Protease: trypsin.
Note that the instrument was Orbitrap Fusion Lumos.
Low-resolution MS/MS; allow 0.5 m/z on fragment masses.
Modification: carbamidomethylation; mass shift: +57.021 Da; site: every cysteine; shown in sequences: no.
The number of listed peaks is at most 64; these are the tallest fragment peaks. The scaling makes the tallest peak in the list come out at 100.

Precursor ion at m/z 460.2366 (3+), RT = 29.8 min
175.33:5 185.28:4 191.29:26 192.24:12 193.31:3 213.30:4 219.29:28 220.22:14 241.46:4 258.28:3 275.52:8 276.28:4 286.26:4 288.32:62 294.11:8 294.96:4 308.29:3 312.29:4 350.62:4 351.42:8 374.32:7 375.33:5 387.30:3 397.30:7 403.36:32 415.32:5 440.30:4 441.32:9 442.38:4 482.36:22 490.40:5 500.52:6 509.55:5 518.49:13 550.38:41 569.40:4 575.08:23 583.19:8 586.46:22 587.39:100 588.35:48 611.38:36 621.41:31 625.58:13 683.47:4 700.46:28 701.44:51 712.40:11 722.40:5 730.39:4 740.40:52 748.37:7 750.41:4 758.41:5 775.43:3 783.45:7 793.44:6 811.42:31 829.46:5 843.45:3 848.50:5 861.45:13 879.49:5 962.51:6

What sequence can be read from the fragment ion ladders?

Precursor neutral mass is 1377.688 Da (m/z 460.2366, charge state 3+).

y series read C-terminus first; origin at water plus a proton (19.018):
y1 175.33: +156.31 = R
y2 288.32: +112.99 = L/I
y3 403.36: +115.04 = D
y4 550.38: +147.02 = F
y5 621.41: +71.03 = A
y6 750.41: +129.00 = E
y7 879.49: +129.08 = E
The gap from the last y ion to the whole peptide (MH+) is 499.21, which corresponds to an open gap

b ions read from the N-terminal end; the starting point is a proton (1.007):
b(n) 500.52: +499.51 = an open gap
b(n) 758.41: +257.89 = possibly E + E
b(n) 829.46: +71.05 = A

From these steps alone: [499.51 Da]EEAFDLR. L is written for L/I.

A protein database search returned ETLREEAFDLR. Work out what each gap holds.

499.51: ETLR, 499.275 by calculation
Peptide mass: 1377.689 Da (calculated).

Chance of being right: 0.99
Identified fragments: y1 at 175.33, y2 at 288.32, y3 at 403.36, y4 at 550.38, y5 at 621.41, y6 at 750.41, y7 at 879.49, y7^2+ at 440.30, y8^2+ at 518.49, y9^2+ at 575.08, y10^2+ at 625.58, b4 at 500.52, b6 at 758.41, b7 at 829.46, b7^2+ at 415.32, y7-H2O at 861.45, b4-H2O at 482.36